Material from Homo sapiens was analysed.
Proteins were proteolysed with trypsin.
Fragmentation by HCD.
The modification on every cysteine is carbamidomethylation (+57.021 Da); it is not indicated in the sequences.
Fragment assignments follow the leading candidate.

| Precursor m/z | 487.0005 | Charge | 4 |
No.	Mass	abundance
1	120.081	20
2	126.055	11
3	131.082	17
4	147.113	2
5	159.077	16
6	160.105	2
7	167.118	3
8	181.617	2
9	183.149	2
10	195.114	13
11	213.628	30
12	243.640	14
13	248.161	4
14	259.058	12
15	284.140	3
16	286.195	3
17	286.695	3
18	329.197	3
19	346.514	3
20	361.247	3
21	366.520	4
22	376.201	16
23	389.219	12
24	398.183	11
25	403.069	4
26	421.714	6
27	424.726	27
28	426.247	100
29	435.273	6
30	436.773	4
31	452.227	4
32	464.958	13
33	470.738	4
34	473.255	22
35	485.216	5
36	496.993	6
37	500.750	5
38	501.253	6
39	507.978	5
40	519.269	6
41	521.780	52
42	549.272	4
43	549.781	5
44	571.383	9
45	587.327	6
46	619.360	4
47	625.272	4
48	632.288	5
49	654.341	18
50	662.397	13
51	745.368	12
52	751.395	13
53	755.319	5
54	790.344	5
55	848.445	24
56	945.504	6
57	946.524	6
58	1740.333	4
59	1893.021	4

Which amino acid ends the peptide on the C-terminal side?
Arginine, i.e. R.

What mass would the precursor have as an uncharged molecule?
Neutral mass: 1943.973 Da; formula: (m/z − 1.00728) × 4.

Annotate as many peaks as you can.
- 329.197: y3
- 426.247: y4
- 213.628: y4^2+
- 654.341: y6
- 751.395: y7
- 376.201: y7^2+
- 848.445: y8
- 424.726: y8^2+
- 945.504: y9
- 473.255: y9^2+
- 521.780: y10^2+
- 159.077: b2
- 790.344: b7
- 625.272: b6-18
- 131.082: a2
- 167.118: int PP-28
- 195.114: int PP
- 284.140: int PW
- 389.219: int PPPP
- 398.183: int PWN
- 485.216: int PWNS
- 632.288: int PWNSF
- 745.368: int PWNSFL
- 120.081: F immonium

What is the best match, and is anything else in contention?
SAPWNSFLPPPPPMPGPR (prob. 99%)

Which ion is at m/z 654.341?
m/z: 654.341 | Ion: y6 | Description: the last 6 residues (PMPGPR), charge 1+

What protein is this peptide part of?
Survival motor neuron protein (SMN1, Q16637), residues 187 to 204.

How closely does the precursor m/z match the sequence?
The theoretical value, m/z 487.0002, yields a relative error of +0.7 ppm.

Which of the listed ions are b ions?
b2 and b7.